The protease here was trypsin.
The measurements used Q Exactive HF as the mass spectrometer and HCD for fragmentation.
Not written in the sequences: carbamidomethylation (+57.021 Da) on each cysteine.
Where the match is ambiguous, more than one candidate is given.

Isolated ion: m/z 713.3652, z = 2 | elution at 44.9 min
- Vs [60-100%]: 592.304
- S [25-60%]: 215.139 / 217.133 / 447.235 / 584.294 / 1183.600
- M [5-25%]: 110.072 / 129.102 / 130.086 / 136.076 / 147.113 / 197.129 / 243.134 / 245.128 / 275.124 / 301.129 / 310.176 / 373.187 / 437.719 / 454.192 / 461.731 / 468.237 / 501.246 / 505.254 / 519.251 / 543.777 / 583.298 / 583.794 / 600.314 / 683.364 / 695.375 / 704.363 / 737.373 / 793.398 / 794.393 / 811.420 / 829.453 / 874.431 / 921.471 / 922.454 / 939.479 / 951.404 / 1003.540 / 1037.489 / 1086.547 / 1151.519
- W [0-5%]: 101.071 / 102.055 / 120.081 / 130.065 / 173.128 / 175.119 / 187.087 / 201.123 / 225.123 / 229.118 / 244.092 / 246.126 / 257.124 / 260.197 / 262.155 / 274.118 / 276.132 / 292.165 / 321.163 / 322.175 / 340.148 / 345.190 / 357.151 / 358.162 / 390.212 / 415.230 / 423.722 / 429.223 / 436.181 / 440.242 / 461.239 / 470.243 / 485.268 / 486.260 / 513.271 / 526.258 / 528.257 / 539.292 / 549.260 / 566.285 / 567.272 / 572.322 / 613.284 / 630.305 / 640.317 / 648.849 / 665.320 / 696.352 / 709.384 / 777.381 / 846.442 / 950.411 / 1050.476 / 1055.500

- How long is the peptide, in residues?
  It contains 11 residues.

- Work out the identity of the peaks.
  592.304 = y9²⁺, 215.139 = a2, 1183.600 = y9, 584.294 = y4, 217.133 = int. PF-CO, 447.235 = y3, 1086.547 = y8, 310.176 = y2, 939.479 = y7, 373.187 = int. PFQ, 811.420 = y6, 737.373 = int. PFQQVH, 245.128 = int. PF, 683.364 = y5, 922.454 = y7-NH3, 543.777 = y8²⁺, 583.794 = y9-NH3²⁺, 147.113 = y1, 129.102 = y1-H2O, 501.246 = int. PFQQ, 136.076 = immonium Y, 600.314 = int. PFQQV, 243.134 = b2, 275.124 = int. HH, 461.731 = y7-NH3²⁺, 704.363 = precursor-H2O²⁺, 794.393 = y6-NH3, 301.129 = int. HY, 130.086 = y1-NH3, 110.072 = immonium H, 120.081 = immonium F, 648.849 = y10²⁺, 225.123 = b2-H2O, 567.272 = y4-NH3, 470.243 = y7²⁺, 322.175 = b3-H2O, 429.223 = y3-H2O, 640.317 = b10²⁺, 566.285 = y4-H2O, 102.055 = a1, 276.132 = int. FQ, 292.165 = y2-H2O, 257.124 = int. QQ, 101.071 = immonium Q

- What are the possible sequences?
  {"ELPFQQVHHYK": "99%"}

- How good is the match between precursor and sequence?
  From the calculated m/z, 713.3673, an error of -3.0 ppm follows.

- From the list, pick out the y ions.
  y1, y2, y3, y4, y5, y6, y7, y8, y9 and y10.

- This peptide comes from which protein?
  TonB-dependent receptor (PBR_1563, D8DTX7), residues 340 to 350.